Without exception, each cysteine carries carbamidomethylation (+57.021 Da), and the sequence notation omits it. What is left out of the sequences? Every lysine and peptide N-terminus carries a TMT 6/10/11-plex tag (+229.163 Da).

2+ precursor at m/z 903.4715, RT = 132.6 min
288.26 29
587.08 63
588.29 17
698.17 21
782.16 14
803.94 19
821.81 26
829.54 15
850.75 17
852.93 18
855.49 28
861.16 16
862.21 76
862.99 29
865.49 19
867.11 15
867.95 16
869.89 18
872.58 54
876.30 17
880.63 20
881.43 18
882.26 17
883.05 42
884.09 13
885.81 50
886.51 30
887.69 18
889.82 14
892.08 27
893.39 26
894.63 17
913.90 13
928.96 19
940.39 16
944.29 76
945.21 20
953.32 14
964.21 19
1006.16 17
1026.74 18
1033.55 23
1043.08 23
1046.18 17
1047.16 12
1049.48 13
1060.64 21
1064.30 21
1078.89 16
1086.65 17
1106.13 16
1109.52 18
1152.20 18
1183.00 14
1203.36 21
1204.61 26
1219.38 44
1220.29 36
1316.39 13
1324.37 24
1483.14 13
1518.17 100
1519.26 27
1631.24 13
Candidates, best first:
- ELDLEDSTALSDLR - very likely
Mods: only the fixed ones
Calculated mass: 1804.9257 Da
Precursor error: +1.5 ppm
Protein: Nesprin-1 (Syne1, Q6ZWR6)
Protein's organism: Mus musculus
Peak assignments: 587.08 is b3+, 862.21 is y8+, 944.29 is b6+, 945.21 is b6+ M+1, 1203.36 is b9+, 1219.38 is y11+, 1220.29 is y11+ M+1, 1316.39 is b10+ or y12-H2O+

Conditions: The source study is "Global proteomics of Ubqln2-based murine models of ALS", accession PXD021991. The study covers Homo sapiens and Mus musculus. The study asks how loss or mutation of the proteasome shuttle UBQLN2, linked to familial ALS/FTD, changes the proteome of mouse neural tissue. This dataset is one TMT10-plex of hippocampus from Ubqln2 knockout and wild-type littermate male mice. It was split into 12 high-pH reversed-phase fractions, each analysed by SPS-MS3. Proteolytic enzyme: trypsin. Ions fragmented via CID. Fragment masses are of low resolution, good to about 0.5 m/z.